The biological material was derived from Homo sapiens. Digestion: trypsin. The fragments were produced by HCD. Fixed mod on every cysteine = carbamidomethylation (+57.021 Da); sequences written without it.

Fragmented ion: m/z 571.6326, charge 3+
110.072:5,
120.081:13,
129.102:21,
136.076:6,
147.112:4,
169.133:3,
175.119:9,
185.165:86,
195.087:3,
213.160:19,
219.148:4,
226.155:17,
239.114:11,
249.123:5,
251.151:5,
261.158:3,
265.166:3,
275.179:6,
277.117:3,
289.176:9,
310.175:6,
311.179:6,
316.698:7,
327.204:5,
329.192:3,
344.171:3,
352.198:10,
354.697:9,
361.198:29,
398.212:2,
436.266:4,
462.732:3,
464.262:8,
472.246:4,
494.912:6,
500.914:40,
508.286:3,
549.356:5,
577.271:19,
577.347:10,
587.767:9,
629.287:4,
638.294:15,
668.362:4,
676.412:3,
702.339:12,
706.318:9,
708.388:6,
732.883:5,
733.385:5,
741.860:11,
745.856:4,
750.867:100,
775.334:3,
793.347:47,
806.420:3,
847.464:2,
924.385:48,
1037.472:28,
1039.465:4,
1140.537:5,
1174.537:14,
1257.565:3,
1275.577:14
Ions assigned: 175.119 = y1, 361.198 = y2, 577.271 = y4, 706.318 = y5, 793.347 = y6, 924.385 = y7, 1037.472 = y8, 1174.537 = y9, 587.767 = y9++, 1275.577 = y10, 638.294 = y10++, 702.339 = y11++, 750.867 = y12++, 500.914 = y12+++, 213.160 = b2, 676.412 = b6, 344.171 = y2-NH3, 775.334 = y6-H2O, 1257.565 = y10-H2O, 629.287 = y10-H2O++, 741.860 = y12-H2O++, 185.165 = a2, 226.155 = int. PK, 239.114 = int. TH, 251.151 = int. HL, 327.204 = int. PKT, 352.198 = int. THL, 464.262 = int. PKTH, 577.347 = int. PKTHL, 708.388 = int. PKTHLM, 110.072 = imm. H
Interpretation: LVPKTHLMSESEWR (confident)
Monoisotopic mass: 1711.8716 Da | Precursor error: +2.6 ppm | Bonds covered: 11 of 13 | Protein's organism: Homo sapiens | Order not shown by the fragments: L1-V2, S11-E12